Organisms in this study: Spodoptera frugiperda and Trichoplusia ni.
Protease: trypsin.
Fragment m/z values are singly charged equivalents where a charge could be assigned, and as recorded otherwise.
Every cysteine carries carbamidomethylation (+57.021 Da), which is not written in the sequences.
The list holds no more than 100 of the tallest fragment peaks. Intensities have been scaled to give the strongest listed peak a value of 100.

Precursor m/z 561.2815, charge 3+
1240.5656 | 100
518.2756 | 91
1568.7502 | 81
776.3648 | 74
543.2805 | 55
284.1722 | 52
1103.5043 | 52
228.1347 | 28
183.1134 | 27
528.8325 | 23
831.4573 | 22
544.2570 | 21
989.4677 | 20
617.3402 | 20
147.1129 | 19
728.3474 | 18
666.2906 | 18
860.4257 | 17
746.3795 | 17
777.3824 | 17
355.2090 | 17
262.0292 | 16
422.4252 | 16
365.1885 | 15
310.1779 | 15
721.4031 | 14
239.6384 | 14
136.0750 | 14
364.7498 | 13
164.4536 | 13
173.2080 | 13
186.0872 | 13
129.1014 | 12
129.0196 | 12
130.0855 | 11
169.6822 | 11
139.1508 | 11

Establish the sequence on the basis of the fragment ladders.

Precursor m/z 561.2815, charge 3+, neutral mass 1680.823 Da.

y ladder as read from the C-terminus, with water plus a proton (19.018) as the base:
y1 147.1129: +128.0951 = K
y2 284.1722: +137.0593 = H
y3 355.2090: +71.0368 = A
y4 518.2756: +163.0666 = Y
y5 617.3402: +99.0646 = V
y6 746.3795: +129.0393 = E
y7 860.4257: +114.0462 = N
y8 989.4677: +129.0420 = E
y9 1103.5043: +114.0366 = N
y10 1240.5656: +137.0613 = H
y ion 1568.7502: +328.1846 = a gap, left open
Taking the last y ion from MH+ leaves 113.08 = L/I

What the steps support is L[gap 328.1846]HNENEVYAHK; they leave the rest open. L stands for leucine or isoleucine, which have the same mass.

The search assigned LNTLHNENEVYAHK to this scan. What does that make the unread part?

The gap of 328.1846 is NTL, calculated 328.175.
Calculated mass 1680.822 Da; observed 1680.823 Da.

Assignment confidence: almost certain, 99%
Fragment annotation:
mz,ion
1240.5656,y10+
518.2756,y4+
1568.7502,y13+
776.3648,y13-NH3++
284.1722,y2+
1103.5043,y9+
228.1347,b2+
989.4677,y8+
617.3402,y5+
147.1129,y1+
860.4257,y7+
746.3795,y6+
355.2090,y3+
136.0750,imm(Y)
129.1014,y1-H2O+
130.0855,y1-NH3+